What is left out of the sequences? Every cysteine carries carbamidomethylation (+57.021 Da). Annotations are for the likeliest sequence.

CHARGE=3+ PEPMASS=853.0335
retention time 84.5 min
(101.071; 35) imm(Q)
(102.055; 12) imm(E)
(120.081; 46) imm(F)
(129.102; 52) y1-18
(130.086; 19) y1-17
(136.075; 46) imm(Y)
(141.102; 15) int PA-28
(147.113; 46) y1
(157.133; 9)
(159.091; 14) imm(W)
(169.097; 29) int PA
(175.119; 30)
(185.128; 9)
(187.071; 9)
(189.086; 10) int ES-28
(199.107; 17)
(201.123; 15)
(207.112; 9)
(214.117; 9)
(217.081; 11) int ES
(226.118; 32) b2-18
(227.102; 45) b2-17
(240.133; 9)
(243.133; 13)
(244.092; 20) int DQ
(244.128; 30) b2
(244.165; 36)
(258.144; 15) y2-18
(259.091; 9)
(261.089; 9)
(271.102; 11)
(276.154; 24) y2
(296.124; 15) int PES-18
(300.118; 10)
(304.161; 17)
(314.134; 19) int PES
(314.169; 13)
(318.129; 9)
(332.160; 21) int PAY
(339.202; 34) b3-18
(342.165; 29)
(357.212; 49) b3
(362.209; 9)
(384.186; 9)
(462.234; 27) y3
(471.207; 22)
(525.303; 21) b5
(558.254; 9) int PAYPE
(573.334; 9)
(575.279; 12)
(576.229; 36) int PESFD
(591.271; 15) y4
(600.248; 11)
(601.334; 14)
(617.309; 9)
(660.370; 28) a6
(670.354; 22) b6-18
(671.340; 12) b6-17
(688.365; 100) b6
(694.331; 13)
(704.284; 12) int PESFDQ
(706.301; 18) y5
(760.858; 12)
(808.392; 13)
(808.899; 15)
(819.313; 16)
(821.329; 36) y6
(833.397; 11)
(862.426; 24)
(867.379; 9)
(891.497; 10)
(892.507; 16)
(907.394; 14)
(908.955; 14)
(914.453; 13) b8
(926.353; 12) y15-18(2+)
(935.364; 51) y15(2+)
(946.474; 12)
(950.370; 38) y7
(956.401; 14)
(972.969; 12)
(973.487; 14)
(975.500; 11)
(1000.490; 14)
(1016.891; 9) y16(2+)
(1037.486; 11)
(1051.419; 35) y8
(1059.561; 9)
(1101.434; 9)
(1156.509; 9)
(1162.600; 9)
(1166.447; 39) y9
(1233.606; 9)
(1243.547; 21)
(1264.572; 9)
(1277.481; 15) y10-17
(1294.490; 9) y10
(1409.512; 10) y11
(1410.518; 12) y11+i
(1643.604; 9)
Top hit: DKLPAYPESFDQDTEDDEWEK [99%]
Explained intensity: 63%
Protein match: Leucine-rich repeat-containing protein 17 (LRRC17, Q8N6Y2)
Residues: 403-423
Protein's organism: Homo sapiens
Neutral mass: 2556.079 Da

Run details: This one is from Homo sapiens. Sample conditions: method: strong cation exchange fractionation; extract: strong cation exchange peptide fraction; fraction: SCX fraction 3. The sample was digested using trypsin. Fragmentation technique: HCD.